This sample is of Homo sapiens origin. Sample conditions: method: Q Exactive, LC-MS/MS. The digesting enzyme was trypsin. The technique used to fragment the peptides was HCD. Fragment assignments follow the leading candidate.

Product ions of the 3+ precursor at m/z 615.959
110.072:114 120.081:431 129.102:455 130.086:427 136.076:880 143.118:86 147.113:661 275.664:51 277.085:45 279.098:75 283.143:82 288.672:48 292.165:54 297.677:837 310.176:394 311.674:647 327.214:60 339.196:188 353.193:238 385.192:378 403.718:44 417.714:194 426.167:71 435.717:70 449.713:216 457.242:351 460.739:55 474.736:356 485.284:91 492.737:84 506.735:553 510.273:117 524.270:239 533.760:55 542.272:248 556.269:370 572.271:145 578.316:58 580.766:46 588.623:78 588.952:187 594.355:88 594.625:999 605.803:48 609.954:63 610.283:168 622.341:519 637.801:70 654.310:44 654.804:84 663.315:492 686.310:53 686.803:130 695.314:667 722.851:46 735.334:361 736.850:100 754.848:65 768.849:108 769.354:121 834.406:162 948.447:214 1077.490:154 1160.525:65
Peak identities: H immonium = 110.072, F immonium = 120.081, y_1-H2O = 129.102, y_1-NH3 = 130.086, Y immonium = 136.076, a_2 = 143.118, y_1 = 147.113, int(M(ox)E) = 277.085, int(YD) = 279.098, y_2-H2O = 292.165, y_2 = 310.176, b_6++ = 311.674, b_3 = 327.214, b_7++ = 385.192, int(YDF) = 426.167, b_8++ = 449.713, y_3 = 457.242, b_5 = 485.284, b_9++ = 506.735, b_10++ = 556.269, y_4 = 572.271, parent-CH4SO+++ = 594.625, parent-H2O+++ = 609.954, parent-NH3+++ = 610.283, b_6 = 622.341, b_11++ = 637.801, b_12-H2O++ = 686.310, b_12-NH3++ = 686.803, b_12++ = 695.314, y_5 = 735.334, b_13++ = 768.849, b_13++ isotope = 769.354, y_6 = 834.406, y_7 = 948.447, y_8 = 1077.490, y_9-CH4SO = 1160.525
Proposed peptide: GLRGTHM(ox)ENVYDFYK
Posterior probability: 99%
PTMs: oxidation on M7
Molecular formula: C82H120N22O25S
Explained intensity: 71%
Source protein: Hydroxymethylglutaryl-CoA synthase, mitochondrial (HMGCS2, P54868)